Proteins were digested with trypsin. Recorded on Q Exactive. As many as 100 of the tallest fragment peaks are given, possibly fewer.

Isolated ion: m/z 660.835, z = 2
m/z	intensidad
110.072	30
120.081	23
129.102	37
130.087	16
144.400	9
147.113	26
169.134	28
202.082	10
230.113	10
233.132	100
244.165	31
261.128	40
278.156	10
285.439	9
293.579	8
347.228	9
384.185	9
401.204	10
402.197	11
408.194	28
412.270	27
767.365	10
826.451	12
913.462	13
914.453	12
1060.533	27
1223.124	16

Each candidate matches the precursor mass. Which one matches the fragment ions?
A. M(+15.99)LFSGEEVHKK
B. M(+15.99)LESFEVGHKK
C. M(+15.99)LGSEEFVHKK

Pick A, M(+15.99)LFSGEEVHKK.

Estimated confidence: 99%
Ion assignments: 147.113 = y1, 412.270 = y3, 826.451 = y7, 913.462 = y8, 1060.533 = y9, 261.128 = b2, 408.194 = b3, 129.102 = y1-H2O, 130.087 = y1-NH3, 233.132 = a2, 110.072 = imm(H), 120.081 = imm(F)